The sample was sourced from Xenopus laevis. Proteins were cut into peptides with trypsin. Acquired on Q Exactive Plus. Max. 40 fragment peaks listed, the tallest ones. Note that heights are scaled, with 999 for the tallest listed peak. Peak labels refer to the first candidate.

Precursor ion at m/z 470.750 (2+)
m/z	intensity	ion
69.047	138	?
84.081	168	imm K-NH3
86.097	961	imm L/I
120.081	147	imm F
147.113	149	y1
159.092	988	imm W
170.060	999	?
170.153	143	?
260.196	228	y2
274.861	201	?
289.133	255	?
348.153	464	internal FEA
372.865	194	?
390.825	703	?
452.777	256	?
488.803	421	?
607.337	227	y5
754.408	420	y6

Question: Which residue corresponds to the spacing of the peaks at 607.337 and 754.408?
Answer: The spacing of 147.071 matches phenylalanine (F), whose residue mass is 147.068.

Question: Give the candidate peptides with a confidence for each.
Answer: WFEAFIK
Assignment confidence: probable

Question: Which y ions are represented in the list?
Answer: y1, y2, y5 and y6.

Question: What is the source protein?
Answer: DnaJ homolog subfamily C member 2 (dnajc2.L, A0A8J0URD6), residues 32 to 38 (not unique: other genes encoding it, 3).

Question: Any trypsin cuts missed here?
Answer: Zero missed sites.

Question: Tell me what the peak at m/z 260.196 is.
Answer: Peak m/z 260.196 -> y2: the last 2 residues (IK), charge 1+.